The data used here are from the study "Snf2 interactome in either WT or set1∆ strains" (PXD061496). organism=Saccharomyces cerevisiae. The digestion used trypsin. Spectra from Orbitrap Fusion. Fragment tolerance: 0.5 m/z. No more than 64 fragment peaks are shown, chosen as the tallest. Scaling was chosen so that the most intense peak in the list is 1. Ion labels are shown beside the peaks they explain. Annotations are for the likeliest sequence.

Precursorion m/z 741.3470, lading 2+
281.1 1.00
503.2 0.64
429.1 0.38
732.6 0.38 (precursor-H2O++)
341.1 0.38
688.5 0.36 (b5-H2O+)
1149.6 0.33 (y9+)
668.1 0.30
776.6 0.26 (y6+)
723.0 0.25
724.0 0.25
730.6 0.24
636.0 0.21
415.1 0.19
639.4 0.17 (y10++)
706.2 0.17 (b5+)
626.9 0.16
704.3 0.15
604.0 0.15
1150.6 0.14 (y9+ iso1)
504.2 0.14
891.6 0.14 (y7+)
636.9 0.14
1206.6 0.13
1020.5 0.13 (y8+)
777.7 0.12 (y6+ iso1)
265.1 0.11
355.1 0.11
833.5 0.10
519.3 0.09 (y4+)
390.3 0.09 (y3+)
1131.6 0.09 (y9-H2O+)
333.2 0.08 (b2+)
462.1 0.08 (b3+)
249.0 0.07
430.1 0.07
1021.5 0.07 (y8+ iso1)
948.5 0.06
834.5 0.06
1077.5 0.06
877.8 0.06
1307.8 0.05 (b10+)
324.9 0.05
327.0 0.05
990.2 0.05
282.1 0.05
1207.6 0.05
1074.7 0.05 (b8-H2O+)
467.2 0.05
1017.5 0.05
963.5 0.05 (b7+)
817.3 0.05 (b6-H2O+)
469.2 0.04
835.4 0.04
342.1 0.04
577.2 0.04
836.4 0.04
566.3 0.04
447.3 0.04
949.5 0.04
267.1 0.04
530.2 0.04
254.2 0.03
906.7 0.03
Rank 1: [Carbamidomethyl]-FKEEDEKESQR
Certainty: about even
Could also be: FK[Carbamidomethyl]EEDEKESQR [less likely]; FKE[Carbamidomethyl]EDEKESQR [less likely]
Neutral mass: 1480.679 Da